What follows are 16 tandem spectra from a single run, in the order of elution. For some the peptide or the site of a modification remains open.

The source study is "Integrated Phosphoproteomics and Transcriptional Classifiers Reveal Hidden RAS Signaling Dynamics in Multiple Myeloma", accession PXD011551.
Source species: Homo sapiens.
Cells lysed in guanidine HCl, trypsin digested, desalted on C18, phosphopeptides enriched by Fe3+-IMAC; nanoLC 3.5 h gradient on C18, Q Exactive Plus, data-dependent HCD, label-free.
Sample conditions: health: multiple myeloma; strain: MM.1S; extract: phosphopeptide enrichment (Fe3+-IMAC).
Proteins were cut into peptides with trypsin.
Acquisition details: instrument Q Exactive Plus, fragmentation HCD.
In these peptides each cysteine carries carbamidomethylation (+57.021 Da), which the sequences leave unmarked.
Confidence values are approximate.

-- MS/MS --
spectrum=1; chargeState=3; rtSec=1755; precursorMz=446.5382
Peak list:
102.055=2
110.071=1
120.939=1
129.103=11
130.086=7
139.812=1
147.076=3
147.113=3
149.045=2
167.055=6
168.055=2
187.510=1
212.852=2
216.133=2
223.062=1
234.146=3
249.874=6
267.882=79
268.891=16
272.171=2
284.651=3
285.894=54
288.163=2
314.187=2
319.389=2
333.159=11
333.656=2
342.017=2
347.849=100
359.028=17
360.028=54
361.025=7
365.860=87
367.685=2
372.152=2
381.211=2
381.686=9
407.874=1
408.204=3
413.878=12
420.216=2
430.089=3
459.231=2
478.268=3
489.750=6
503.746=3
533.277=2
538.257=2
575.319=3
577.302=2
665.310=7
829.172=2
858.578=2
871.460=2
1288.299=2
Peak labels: y_1 +K (147.11), y_2 +S (234.15), y_3 +F (381.21), y_4 +P (478.27), y_5 +P (575.32), y_5^2 (288.16), b_4 (459.23), y_1-H2O (129.10), y_1-NH3 (130.09), y_2-H2O (216.13), y_9-H3PO4^2 (533.28), b_6-H3PO4 (665.31), b_6-H3PO4^2 (333.16), b_7-H3PO4^2 (381.69), b_9-H3PO4^2 (503.75), a_2 (147.08), parent-H3PO4^3 (413.88), imm(H) (110.07)
Call: SSQRHS[+79.9663]PPFSK, probability 90%

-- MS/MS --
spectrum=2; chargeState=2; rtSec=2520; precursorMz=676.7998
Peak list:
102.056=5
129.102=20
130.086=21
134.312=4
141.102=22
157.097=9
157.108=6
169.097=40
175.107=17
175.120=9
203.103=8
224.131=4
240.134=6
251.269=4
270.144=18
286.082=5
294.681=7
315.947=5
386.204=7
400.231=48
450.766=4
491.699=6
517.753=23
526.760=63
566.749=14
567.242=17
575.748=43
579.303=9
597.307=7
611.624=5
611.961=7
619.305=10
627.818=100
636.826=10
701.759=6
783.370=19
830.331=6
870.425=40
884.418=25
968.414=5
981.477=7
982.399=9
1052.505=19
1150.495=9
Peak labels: y_1 +R (175.12), y_4 +PGA (400.23), y_9 (982.40), y_9^2 (491.70), y_11 +PA (1150.50), y_11^2 (575.75), b_2 +TT (203.10), y_1-H2O (157.11), y_6-H3PO4 (597.31), y_8-H3PO4 (783.37), y_9-H3PO4 (884.42), y_11-H3PO4 (1052.51), y_11-H3PO4^2 (526.76), y_11-H2O^2 (566.75), y_11-NH3^2 (567.24), a_2 (175.11), int. PA-CO (141.10), int. PA (169.10), int. TPA (270.14), imm(E) (102.06)
Call: TTPATGEQS[+79.9663]PGAR, probability 95%

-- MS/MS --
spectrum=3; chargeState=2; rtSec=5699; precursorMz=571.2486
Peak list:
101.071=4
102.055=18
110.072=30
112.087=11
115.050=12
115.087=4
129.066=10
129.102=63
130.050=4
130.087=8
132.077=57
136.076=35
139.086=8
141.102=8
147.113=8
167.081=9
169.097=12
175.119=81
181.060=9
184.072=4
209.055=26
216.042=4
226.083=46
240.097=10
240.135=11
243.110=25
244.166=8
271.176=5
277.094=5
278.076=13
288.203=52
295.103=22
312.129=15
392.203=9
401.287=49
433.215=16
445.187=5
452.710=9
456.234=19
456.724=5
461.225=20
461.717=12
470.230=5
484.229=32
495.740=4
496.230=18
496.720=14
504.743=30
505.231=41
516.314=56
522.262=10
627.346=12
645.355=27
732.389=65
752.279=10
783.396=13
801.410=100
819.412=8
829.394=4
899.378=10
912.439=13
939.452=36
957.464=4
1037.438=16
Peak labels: y_1 +R (175.12), y_2 +L (288.20), y_3 +I (401.29), y_4 +D (516.31), y_5 +E (645.36), y_6 +S (732.39), b_2 +NQ (243.11), y_2-NH3 (271.18), y_5-H2O (627.35), y_7-H3PO4 (801.41), b_2-NH3 (226.08), b_3-H3PO4 (312.13), parent-H3PO4^2 (522.26), imm(Q) (101.07), imm(E) (102.06), imm(R-NH3) (112.09)
Call: NQS[+79.9663]SEDILR, probability 99%

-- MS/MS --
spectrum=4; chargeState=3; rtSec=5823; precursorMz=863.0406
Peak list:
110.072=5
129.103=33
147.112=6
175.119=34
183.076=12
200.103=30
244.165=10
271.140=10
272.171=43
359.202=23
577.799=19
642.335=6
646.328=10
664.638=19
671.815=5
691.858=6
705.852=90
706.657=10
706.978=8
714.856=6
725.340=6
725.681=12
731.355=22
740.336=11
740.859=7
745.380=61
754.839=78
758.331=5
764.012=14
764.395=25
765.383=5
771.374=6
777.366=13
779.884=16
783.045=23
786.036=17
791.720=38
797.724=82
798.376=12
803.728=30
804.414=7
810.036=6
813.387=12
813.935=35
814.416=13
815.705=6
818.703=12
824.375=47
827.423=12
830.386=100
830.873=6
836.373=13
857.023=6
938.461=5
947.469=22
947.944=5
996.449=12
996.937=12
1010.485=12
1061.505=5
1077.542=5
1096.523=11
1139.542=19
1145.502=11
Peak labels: y_1 +R (175.12), y_7 (827.42), y_11^2 (577.80), y_12^2 +H (646.33), y_14^2 +PT (745.38), y_17^2 +HTS[+79.9663] (947.94), y_18^2 +P (996.45), b_2 +AQ (200.10), b_3 +A (271.14), y_15-H3PO4^2 (779.88), y_18-H3PO4^2 (947.47), b_2-NH3 (183.08), parent-H3PO4^3 (830.39), imm(H) (110.07)
Call: AQATGS[+79.9663]PHTS[+79.9663]PTHGGGRPMPMPVR, probability 70%; alternatively AQAT[+79.9663]GSPHTS[+79.9663]PTHGGGRPMPMPVR, probability 20%

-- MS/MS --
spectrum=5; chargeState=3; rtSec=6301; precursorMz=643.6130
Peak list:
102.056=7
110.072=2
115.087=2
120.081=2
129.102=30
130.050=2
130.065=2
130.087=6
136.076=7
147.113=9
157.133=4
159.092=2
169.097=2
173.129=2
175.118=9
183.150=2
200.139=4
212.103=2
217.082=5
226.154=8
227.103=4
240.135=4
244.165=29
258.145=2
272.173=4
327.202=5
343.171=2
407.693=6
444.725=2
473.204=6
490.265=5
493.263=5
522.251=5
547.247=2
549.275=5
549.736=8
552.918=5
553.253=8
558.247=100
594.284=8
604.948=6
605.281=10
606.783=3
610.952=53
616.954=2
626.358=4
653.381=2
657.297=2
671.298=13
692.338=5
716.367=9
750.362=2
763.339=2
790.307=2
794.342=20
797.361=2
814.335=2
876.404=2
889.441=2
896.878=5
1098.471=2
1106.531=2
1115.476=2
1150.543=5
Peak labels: y_1 +K (147.11), y_2 +P (244.17), y_6 (814.34), b_5^2 (343.17), b_6^2 +E (407.69), b_8 +WD (1115.48), b_8^2 (558.25), b_10^2 +PE (671.30), y_1-H2O (129.10), y_1-NH3 (130.09), y_2-H2O (226.15), y_3-H3PO4 (327.20), y_4-H3PO4 (490.27), y_6-H3PO4 (716.37), b_6-NH3 (797.36), b_8-NH3^2 (549.74), b_12-H3PO4^2 (794.34), parent-H3PO4^3 (610.95), int. PE (227.10), imm(E) (102.06), imm(Y) (136.08), imm(W) (159.09)
Call: RNREEEWDPEYT[+79.9663]PK, probability 99%

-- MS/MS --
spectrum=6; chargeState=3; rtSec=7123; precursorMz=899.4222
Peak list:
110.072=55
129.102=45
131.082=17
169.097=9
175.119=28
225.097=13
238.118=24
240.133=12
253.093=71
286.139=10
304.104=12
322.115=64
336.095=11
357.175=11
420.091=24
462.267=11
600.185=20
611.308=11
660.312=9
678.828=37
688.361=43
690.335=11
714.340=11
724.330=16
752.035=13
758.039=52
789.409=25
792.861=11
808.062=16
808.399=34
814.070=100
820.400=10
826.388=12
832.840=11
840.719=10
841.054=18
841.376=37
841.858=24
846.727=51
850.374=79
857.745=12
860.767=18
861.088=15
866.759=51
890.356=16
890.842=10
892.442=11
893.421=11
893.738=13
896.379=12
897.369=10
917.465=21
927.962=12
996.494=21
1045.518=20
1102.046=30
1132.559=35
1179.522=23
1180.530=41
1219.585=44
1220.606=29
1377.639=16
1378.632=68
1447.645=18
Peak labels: y_1 +R (175.12), y_4 +SLS (462.27), y_6 +PE (688.36), y_7 +T (789.41), y_8 +Q (917.47), y_10 +GA (1045.52), y_11 +S (1132.56), y_12 +S (1219.59), y_13^2 +H (678.83), y_14^2 +A (714.34), y_18^2 (892.44), y_19^2 +A (927.96), y_20^2 +H (996.49), y_22^2 +PN (1102.05), y_25^3 +PAS[+79.9663] (846.73), y_25-H3PO4^2 (1220.61), b_3-H2O (238.12), b_15-H3PO4^2 (690.34), a_2 (131.08), parent-H3PO4^3 (866.76), parent-H2O^3 (893.42), parent-NH3^3 (893.74), int. APA (240.13), int. PAS[+79.9663] (336.10), imm(H) (110.07)
Call: SAPAS[+79.9663]PNHAGVLSAHSSGAQTPESLSR, probability 65%; alternatively S[+79.9663]APASPNHAGVLSAHSSGAQTPESLSR, probability 30%

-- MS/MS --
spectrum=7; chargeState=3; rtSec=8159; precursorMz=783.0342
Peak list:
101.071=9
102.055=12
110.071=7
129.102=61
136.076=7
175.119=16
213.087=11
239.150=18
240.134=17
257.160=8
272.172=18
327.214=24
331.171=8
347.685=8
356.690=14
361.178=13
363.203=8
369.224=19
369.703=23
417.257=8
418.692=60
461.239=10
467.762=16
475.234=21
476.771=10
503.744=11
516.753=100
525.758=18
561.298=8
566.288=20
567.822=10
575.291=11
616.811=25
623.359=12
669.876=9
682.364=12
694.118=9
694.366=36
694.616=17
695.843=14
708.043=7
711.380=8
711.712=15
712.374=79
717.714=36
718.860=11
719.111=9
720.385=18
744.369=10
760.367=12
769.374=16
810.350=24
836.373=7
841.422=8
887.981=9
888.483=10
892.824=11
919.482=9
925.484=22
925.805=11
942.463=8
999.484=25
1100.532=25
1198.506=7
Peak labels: y_1 +R (175.12), y_7 (810.35), y_11 (1198.51), b_5^2 (361.18), b_6 +D (836.37), b_6^2 (418.69), b_7^2 +L (475.23), b_8^2 +T (525.76), b_9^2 +V (575.29), b_13^2 (769.37), y_3-H3PO4 (331.17), y_7-H3PO4 (712.37), y_7-H3PO4^2 (356.69), y_8-H3PO4 (841.42), y_9-H3PO4 (942.46), y_10-H3PO4 (999.48), y_11-H3PO4 (1100.53), b_6-H3PO4^2 (369.70), b_8-H3PO4^2 (476.77), b_8-H2O^2 (516.75), b_9-H2O^2 (566.29), b_10-H2O^2 (616.81), b_12-H2O^2 (695.84), b_13-H3PO4^2 (720.39), b_13-H2O^2 (760.37), imm(Q) (101.07), imm(E) (102.06)
Call: RRS[+79.9663]IQDLTVTGTEPGQVSS[+79.9663]R, probability 65%; alternatively RRS[+79.9663]IQDLTVTGTEPGQVS[+79.9663]SR, probability 35%

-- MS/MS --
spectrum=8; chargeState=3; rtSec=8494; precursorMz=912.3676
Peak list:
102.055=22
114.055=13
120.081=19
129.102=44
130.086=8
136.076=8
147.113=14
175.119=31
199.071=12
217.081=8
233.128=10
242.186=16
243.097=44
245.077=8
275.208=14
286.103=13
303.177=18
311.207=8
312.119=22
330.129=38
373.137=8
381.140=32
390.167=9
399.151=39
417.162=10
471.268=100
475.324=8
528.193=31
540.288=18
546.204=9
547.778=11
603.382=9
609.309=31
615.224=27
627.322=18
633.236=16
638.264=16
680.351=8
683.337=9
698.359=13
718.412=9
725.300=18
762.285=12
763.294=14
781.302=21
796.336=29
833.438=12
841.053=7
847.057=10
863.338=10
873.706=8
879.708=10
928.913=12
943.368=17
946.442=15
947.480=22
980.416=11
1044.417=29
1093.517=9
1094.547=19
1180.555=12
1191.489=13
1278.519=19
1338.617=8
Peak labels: y_1 +K (147.11), y_2 +K (275.21), y_4 +SI (475.32), y_5 +Q (603.38), y_6 +D (718.41), y_7 +D (833.44), y_8 +N (947.48), y_9 +F (1094.55), y_9^2 (547.78), y_11 +DE (1338.62), y_15^2 (928.91), b_2 +KL (242.19), y_1-H2O (129.10), y_1-NH3 (130.09), b_3-H3PO4 (311.21), parent-H3PO4^3 (879.71), int. EPY (390.17), imm(E) (102.06), imm(F) (120.08), imm(Y) (136.08)
Call: KLS[+79.9663]SSS[+79.9663]EPYEEDEFNDDQSIKK, probability 20%; alternatively KLS[+79.9663]S[+79.9663]SSEPYEEDEFNDDQSIKK, probability 20%; alternatively KLS[+79.9663]SS[+79.9663]SEPYEEDEFNDDQSIKK, probability 15%; alternatively KLSS[+79.9663]SS[+79.9663]EPYEEDEFNDDQSIKK, probability 10%

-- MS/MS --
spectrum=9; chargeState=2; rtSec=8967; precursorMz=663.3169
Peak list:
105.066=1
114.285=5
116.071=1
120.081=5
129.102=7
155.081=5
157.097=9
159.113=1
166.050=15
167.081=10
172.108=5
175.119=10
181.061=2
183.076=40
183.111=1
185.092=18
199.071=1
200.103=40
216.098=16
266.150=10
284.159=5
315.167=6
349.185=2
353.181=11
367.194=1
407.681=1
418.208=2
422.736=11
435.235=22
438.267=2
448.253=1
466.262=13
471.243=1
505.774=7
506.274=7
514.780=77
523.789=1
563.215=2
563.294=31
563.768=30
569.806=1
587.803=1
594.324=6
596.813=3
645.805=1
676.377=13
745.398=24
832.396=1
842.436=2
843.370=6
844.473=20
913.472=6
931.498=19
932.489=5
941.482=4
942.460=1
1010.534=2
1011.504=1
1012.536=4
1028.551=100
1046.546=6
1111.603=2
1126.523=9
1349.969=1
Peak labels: y_1 +R (175.12), y_3 +PY (435.24), y_4 +A (506.27), y_5 +G (563.29), y_6 +L (676.38), y_7 +S[+79.9663] (843.37), y_10 +PSV (1126.52), y_10^2 (563.77), b_2 +AQ (200.10), y_3-NH3 (418.21), y_7-H3PO4 (745.40), y_8-H3PO4 (844.47), y_8-H3PO4^2 (422.74), y_9-H3PO4 (931.50), y_10-H3PO4 (1028.55), y_10-H3PO4^2 (514.78), b_2-NH3 (183.08), a_2 (172.11), int. PS-CO (157.10), int. PS-H2O (167.08), int. PS (185.09), int. PSV-H2O (266.15), int. PSV (284.16)
Call: AQPSVS[+79.9663]LGAPYR, probability 99%

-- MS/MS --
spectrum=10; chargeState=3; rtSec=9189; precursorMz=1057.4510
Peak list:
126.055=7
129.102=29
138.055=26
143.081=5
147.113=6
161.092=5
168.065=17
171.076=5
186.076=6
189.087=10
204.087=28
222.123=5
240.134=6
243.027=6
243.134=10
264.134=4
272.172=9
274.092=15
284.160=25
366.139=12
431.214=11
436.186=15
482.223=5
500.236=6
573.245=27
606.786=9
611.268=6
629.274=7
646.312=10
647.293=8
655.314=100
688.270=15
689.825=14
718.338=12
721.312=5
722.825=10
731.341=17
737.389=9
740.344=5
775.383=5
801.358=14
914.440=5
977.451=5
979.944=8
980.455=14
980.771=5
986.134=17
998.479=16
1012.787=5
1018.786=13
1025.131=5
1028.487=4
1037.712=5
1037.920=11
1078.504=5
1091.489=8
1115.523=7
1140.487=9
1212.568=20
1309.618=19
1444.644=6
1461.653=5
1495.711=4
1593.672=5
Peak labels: y_1 +K (147.11), y_3 +CE (436.19), y_4 +H (573.25), y_5 +D (688.27), y_6 +I (801.36), y_7 +I (914.44), y_8 +N (1028.49), y_9 +S (1115.52), y_10 +P (1212.57), y_10^2 (606.79), y_11 +P (1309.62), y_11^2 (655.31), b_2 +ST (189.09), b_4 +LE (431.21), b_6 +SE (647.29), b_7 +K (775.38), b_15 (1593.67), y_1-H2O (129.10), y_11-H2O^2 (646.31), y_12-H3PO4^2 (689.83), y_13-H3PO4^2 (740.34), b_2-H2O (171.08), b_3-H2O (284.16), b_5-H2O (500.24), b_6-H2O (629.27), b_10-H3PO4 (998.48), a_2 (161.09), int. AA (143.08), int. LE (243.13)
Call: STLESEKPGS[+79.9663]PEAAETS[+79.9663]PPSNIIDHCEK, probability 98%

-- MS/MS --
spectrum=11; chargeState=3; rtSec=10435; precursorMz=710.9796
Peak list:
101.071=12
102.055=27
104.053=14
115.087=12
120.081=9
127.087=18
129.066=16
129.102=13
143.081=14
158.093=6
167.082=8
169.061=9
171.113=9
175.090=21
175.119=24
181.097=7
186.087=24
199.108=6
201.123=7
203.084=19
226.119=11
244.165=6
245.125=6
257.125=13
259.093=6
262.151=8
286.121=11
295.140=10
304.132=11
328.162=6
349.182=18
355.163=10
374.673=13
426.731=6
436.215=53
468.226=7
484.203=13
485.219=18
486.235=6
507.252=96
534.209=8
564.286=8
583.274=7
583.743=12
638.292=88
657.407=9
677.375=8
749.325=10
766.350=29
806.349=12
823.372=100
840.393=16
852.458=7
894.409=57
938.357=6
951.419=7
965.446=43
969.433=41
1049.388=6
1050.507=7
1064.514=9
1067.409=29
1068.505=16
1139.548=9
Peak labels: y_1 +R (175.12), y_2 +S (262.15), y_3 +S (349.18), y_4 +S (436.22), y_5 +A (507.25), y_6 +M (638.29), y_7 +Q (766.35), y_8 +G (823.37), y_9 +A (894.41), y_10 +A (965.45), y_11 +V (1064.51), b_2 +AM (203.08), b_3 +T (304.13), b_9 (1067.41), y_1-NH3 (158.09), y_2-NH3 (245.13), y_7-NH3 (749.33), y_7-H2O^2 (374.67), y_8-NH3 (806.35), b_3-H2O (286.12), b_5-H3PO4 (486.24), b_8-H3PO4 (840.39), b_9-H3PO4 (969.43), b_10-H3PO4 (1068.51), b_11-H3PO4 (1139.55), a_2 (175.09), int. AA-CO (115.09), int. AG (129.07), int. AA (143.08), int. VA (171.11), int. GQ (186.09), int. PQ (226.12), int. AGQ (257.13), int. EE (259.09), int. AAGQ (328.16), int. PQE (355.16), int. PQEE (484.20), int. PQEEV (583.27), imm(Q) (101.07), imm(E) (102.06), imm(M) (104.05)
Call: AMTLS[+79.9663]PQEEVAAGQMASSSR, probability 98%

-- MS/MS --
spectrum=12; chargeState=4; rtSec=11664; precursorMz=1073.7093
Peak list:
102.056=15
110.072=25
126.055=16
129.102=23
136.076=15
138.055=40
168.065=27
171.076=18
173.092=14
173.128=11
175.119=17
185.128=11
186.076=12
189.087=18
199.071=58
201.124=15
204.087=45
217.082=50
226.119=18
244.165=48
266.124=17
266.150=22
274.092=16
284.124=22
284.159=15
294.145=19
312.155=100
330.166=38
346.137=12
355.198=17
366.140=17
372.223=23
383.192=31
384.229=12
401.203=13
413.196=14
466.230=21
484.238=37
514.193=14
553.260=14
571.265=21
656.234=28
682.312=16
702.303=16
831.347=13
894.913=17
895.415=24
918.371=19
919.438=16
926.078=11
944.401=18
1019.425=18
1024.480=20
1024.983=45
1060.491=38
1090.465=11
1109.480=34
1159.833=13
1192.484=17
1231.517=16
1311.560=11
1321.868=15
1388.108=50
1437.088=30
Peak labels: y_2 +PK (244.17), y_6 (682.31), y_9 +DNL (1024.48), y_19^2 (1109.48), y_21^2 +ED (1231.52), y_25^2 (1437.09), b_2 +ES (217.08), b_3 +L (330.17), b_4 +A (401.20), y_1-H2O (129.10), y_19-H3PO4^2 (1060.49), y_25-H3PO4^2 (1388.11), b_2-H2O (199.07), b_3-H2O (312.16), b_4-H2O (383.19), b_5-H2O (484.24), b_8-H2O (831.35), a_1 (102.06), a_2 (189.09), int. AT (173.09), int. SL-CO (173.13), int. LA (185.13), int. SL (201.12), int. QP (226.12), int. HQ (266.12), int. FHQ (413.20), int. PGPCED (656.23), imm(H) (110.07), imm(Y) (136.08)
Call: ESLATSEMSAFHQPGPCEDPSCLTHGDYYDNLSLAS[+79.9663]PK, probability 80%; alternatively ESLATSEMSAFHQPGPCEDPSCLTHGDYYDNLS[+79.9663]LASPK, probability 5%

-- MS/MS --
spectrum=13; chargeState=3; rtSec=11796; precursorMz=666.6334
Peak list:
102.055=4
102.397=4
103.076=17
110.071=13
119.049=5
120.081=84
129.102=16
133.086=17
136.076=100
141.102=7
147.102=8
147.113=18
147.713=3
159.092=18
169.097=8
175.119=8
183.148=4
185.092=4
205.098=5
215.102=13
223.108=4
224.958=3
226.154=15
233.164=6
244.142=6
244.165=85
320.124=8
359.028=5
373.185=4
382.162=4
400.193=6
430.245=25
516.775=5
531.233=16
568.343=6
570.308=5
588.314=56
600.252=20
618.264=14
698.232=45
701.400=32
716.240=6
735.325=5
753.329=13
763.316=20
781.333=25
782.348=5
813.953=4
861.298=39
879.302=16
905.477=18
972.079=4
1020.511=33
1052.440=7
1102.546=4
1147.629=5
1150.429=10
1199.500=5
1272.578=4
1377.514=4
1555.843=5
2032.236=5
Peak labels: y_1 +K (147.11), y_2 +P (244.17), y_3 +W (430.25), y_5 +GT (588.31), y_6 +I (701.40), y_8 +GF (905.48), y_9 +D (1020.51), b_2 +RS (244.14), b_6 (716.24), b_7 +Y (879.30), b_10 +VDG (1150.43), y_1-H2O (129.10), y_2-H2O (226.15), y_5-H2O (570.31), y_10-NH3 (1102.55), b_4-H3PO4 (400.19), b_5-H3PO4 (531.23), b_6-H3PO4 (618.26), b_6-H2O (698.23), b_7-H3PO4 (781.33), b_7-H2O (861.30), b_10-H3PO4 (1052.44), b_11-H3PO4 (1199.50), b_11-H3PO4^2 (600.25), int. GF (205.10), int. VD (215.10), int. DGF (320.12), imm(F) (120.08), imm(Y) (136.08), imm(W) (159.09)
Call: RSSS[+79.9663]MSYVDGFIGTWPK, probability 50%; alternatively RSS[+79.9663]SMSYVDGFIGTWPK, probability 45%; alternatively RS[+79.9663]SSMSYVDGFIGTWPK, probability 5%

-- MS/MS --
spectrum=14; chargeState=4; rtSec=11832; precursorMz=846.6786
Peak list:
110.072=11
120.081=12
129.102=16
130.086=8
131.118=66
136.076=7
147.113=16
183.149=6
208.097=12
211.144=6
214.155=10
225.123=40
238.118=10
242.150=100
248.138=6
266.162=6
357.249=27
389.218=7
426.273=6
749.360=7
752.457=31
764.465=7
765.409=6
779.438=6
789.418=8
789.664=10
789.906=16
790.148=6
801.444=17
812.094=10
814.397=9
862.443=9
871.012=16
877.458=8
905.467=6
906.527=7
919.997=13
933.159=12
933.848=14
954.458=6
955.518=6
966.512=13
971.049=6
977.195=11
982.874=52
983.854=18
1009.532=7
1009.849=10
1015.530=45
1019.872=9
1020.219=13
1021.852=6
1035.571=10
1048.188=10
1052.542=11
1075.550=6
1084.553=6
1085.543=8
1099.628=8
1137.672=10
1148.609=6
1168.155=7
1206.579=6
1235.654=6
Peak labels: y_1 +K (147.11), y_3 +PL (357.25), y_7 (862.44), y_10 +PLY (1235.65), y_13^2 +PLR (801.44), y_26^3 (1048.19), b_2 +IQ (242.15), b_3 +F (389.22), y_1-H2O (129.10), y_1-NH3 (130.09), y_4-H3PO4 (426.27), y_7-H3PO4 (764.47), y_10-H3PO4 (1137.67), y_13-H3PO4^2 (752.46), y_16-H3PO4^2 (920.00), y_17-H3PO4^2 (955.52), y_19-H3PO4^2 (1084.55), y_20-H3PO4^2 (1148.61), b_2-NH3 (225.12), a_2 (214.16), int. PL-CO (183.15), int. PL (211.14), int. HK (266.16), imm(H) (110.07), imm(F) (120.08), imm(Y) (136.08)
Call: IQFTSLYHKEEAPAS[+79.9663]PLRPLYPQIS[+79.9663]PLK, probability 90%

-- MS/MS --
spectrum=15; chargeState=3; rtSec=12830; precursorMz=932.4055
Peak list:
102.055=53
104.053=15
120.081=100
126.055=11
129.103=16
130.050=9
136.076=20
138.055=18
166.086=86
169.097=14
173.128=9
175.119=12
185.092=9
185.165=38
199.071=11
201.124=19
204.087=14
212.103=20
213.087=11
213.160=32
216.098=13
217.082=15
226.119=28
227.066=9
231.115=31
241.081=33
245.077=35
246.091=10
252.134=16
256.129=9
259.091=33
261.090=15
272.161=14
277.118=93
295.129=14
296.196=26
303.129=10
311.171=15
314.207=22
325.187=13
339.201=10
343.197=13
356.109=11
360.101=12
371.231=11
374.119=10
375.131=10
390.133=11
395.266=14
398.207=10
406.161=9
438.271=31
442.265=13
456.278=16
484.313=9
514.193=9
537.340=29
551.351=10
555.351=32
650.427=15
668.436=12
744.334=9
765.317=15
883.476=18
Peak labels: y_1 +F (166.09), y_2 +E (295.13), b_2 +IV (213.16), b_3 +T (314.21), b_5 +VA (484.31), b_6 +A (555.35), b_7 +I (668.44), y_2-H2O (277.12), y_3-H2O (406.16), b_3-H2O (296.20), b_4-H2O (395.27), b_6-H2O (537.34), b_7-H2O (650.43), a_2 (185.17), int. PA (169.10), int. VT-CO (173.13), int. VT (201.12), int. NP (212.10), int. SQ (216.10), int. EE-H2O (241.08), int. NM (246.09), int. EE (259.09), int. ME (261.09), int. TVA (272.16), int. PNV (311.17), int. TVAA (343.20), int. VTVA (371.23), int. NME (375.13), int. MEE (390.13), imm(E) (102.06), imm(M) (104.05), imm(F) (120.08)
Call: IVTVAAISQDSNPAT[+79.9663]PNVS[+79.9663]TNMEEF, probability 30%; alternatively IVTVAAISQDS[+79.9663]NPAT[+79.9663]PNVSTNMEEF, probability 15%; alternatively IVTVAAISQDSNPAT[+79.9663]PNVST[+79.9663]NMEEF, probability 15%; alternatively IVTVAAISQDS[+79.9663]NPATPNVS[+79.9663]TNMEEF, probability 10%

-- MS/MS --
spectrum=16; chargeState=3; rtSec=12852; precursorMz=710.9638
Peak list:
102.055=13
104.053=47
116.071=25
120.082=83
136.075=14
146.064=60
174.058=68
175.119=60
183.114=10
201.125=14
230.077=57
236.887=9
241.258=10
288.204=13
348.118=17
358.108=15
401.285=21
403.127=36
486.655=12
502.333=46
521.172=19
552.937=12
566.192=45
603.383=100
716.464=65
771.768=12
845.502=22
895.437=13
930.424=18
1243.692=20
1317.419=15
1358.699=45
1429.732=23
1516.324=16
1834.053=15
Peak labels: y_1 +R (175.12), y_2 +L (288.20), y_3 +L (401.29), y_4 +T (502.33), y_5 +T (603.38), y_6 +L (716.46), y_7 +E (845.50), y_11-H3PO4 (1243.69), y_12-H3PO4 (1358.70), y_13-H3PO4 (1429.73), b_11-H3PO4 (1317.42), int. DN (230.08), imm(E) (102.06), imm(M) (104.05), imm(Y) (136.08)
Call: MDNY[+79.9663]ADLS[+79.9663]DTELTTLLR, probability 60%; alternatively MDNYADLS[+79.9663]DT[+79.9663]ELTTLLR, probability 20%; alternatively MDNY[+79.9663]ADLSDT[+79.9663]ELTTLLR, probability 15%